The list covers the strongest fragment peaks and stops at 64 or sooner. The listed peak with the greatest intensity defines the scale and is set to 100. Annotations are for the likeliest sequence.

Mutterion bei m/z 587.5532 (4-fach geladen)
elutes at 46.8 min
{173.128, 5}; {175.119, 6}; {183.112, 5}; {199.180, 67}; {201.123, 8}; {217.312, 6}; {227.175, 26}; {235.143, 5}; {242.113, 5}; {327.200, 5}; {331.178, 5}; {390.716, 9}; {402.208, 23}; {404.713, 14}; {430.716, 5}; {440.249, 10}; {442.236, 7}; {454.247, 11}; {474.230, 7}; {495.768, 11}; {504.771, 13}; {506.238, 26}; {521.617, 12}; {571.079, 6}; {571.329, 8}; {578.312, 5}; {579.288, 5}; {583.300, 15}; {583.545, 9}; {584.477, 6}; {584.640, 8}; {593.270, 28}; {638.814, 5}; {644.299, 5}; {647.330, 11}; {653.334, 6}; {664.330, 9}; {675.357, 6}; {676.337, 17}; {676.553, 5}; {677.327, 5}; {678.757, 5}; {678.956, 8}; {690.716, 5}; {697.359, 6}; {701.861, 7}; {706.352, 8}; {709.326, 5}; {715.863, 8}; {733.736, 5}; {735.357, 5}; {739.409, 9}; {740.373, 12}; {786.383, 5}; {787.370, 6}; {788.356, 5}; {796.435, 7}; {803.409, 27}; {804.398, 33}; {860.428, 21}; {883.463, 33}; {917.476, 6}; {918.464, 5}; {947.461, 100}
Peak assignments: 804.398 y7 | 676.337 y6 | 583.300 b9++ | 740.373 y18+++ | 647.330 b10++ | 715.863 b11++ | 697.359 y17+++ | 787.370 y7-NH3 | 175.119 y1 | 653.334 b16+++ | 917.476 y8 | 786.383 y7-H2O | 644.299 b5-H2O | 638.814 b10-NH3++
Peptide: KEQEFRSIFQHIQSAQSQR (confidence 99%)
Mods: none; Chemical formula: C101H159N33O32; Calculated monoisotopic mass: 2346.1829 Da; Precursor error: +0.3 ppm; Source protein: Thyroid hormone receptor-associated protein 3 (Thrap3, Q569Z6); Species: Mus musculus
Probably co-isolated: LISGPLSPM(+15.99)SR/2 at m/z 587.32, with 227.175 b2 | 506.238 y4 | 593.270 y5 | 706.352 y6 | 803.409 y7 | 860.428 y8 | 947.461 y9

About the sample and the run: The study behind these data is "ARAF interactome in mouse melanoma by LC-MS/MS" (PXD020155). The sample under study is from Mus musculus. Sample details: strain: NRAS-mutated mouse melanoma cells; material: cultured melanoma cells; medium: HAM F-12 with 10% fetal bovine serum; extract: anti-ARAF immunoprecipitation, on-bead tryptic digest. The proteins underwent trypsin digestion. MS2 spectra: HCD, acquired on Q Exactive HF-X.